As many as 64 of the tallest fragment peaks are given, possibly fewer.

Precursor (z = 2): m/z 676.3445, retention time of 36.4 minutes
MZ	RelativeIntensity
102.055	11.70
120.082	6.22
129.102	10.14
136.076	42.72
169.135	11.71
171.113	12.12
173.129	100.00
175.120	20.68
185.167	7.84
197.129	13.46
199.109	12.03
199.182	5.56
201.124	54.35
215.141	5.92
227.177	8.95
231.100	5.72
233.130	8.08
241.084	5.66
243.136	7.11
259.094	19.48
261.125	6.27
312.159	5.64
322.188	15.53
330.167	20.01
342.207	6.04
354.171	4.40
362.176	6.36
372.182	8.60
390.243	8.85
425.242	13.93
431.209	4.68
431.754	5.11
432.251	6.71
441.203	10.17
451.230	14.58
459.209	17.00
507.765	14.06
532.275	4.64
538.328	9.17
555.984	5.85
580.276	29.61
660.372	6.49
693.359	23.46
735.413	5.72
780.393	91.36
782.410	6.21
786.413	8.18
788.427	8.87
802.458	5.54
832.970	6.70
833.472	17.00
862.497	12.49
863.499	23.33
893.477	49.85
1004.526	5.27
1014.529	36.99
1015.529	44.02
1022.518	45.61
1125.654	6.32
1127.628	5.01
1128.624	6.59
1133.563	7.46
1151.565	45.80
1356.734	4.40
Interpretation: SLEELSLEEFR
Estimated confidence: 0.99
Could also be: nothing close
Formula: C59H94N14O22
Calculated mass: 1350.6667 Da
Precursor mass error: +5.7 ppm
Explained intensity: 57%
Backbone bonds with an ion: 9 of 10
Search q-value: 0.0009
Protein: Argininosuccinate lyase (argH, A0A1M6E606)
Protein positions: 401-411
Ions assigned: 102.06 (Imm-E) | 120.08 (Imm-F) | 173.13 (a(2)) | 175.12 (y(1)) | 201.12 (b(2)) | 215.14 (int. LE-CO) | 231.10 (int. EE-CO) | 241.08 (int. EE-H2O) | 243.14 (int. LE) | 259.09 (int. EE) | 312.16 (b(3)-H2O) | 322.19 (y(2)) | 330.17 (b(3)) | 441.20 (b(4)-H2O) | 451.23 (y(3)) | 459.21 (b(4)) | 580.28 (y(4)) | 693.36 (y(5)) | 780.39 (y(6)) | 893.48 (y(7)) | 1022.52 (y(8)) | 1151.57 (y(9))
Probably co-isolated: TPYPVIDLLPEQKELDR [z=3] - 199.11 (b(2)) | 362.18 (b(3)) | 532.28 (y(4)) | 660.37 (y(5)) | 788.43 (y(6)) | 1014.53 (y(8))

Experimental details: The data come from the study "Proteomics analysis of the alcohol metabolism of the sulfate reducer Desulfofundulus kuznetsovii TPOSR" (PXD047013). Sample: Desulfofundulus sp. TPOSR. The proteins were cleaved with trypsin. The measurements used Orbitrap Exploris 480 as the mass spectrometer and HCD for fragmentation.